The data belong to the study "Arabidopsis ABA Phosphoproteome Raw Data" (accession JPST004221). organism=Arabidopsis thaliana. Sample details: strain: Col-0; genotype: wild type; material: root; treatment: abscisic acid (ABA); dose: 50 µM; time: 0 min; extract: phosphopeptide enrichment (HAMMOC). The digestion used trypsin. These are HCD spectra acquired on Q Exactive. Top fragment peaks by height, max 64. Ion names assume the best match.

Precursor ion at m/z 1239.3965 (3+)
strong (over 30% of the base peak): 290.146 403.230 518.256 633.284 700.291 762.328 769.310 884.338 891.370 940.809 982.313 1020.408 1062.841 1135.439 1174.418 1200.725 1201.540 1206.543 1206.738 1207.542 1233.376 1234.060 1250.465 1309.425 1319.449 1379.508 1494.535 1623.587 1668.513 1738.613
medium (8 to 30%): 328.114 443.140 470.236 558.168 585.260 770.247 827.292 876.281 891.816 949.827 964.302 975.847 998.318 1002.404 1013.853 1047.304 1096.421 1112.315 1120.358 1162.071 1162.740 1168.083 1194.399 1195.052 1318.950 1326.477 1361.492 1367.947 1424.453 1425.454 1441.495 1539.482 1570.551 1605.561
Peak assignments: y2 = 290.146, internal DPD = 328.114, y3 = 403.230, internal DPDD = 443.140, b4 = 470.236, y4 = 518.256, internal PDDDD = 558.168, b5 = 585.260, y5 = 633.284, b6 = 700.291, y6 = 762.328, b7-H3PO4 = 769.310, b13²⁺ = 770.247, b15-H3PO4²⁺ = 876.281, b8-H3PO4 = 884.338, y7 = 891.370, b16-H3PO4²⁺ = 940.809, b8-H2O = 964.302, y16-H3PO4²⁺ = 975.847, b8 = 982.313, b17-H3PO4²⁺ = 998.318, y8-H2O = 1002.404, y8 = 1020.408, b17²⁺ = 1047.304, b18-H3PO4²⁺ = 1062.841, b10-H3PO4 = 1096.421, b19-H3PO4²⁺ = 1120.358, y9 = 1135.439, b10 = 1194.399, prec-H3PO4³⁺ = 1206.738, y10 = 1250.465, b11 = 1309.425, y22-H3PO4²⁺ = 1318.950, y22-H3PO4²⁺ M+1 = 1319.449, b12-H3PO4 = 1326.477, y11-H2O = 1361.492, y22²⁺ = 1367.947, y11 = 1379.508, b12 = 1424.453, y23²⁺ = 1425.454, b13-H3PO4 = 1441.495, y12 = 1494.535, b13 = 1539.482, b14-H3PO4 = 1570.551, y13-H2O = 1605.561, y13 = 1623.587, b14 = 1668.513, y14 = 1738.613
Proposed peptides:
  RPTDDDS(ph)DPDDDDET(ph)EDEDEDDEEEDDLDR (99%)
Precursor error: +0.8 ppm
Explained intensity: 79%
Backbone bonds with an ion: 23 of 29
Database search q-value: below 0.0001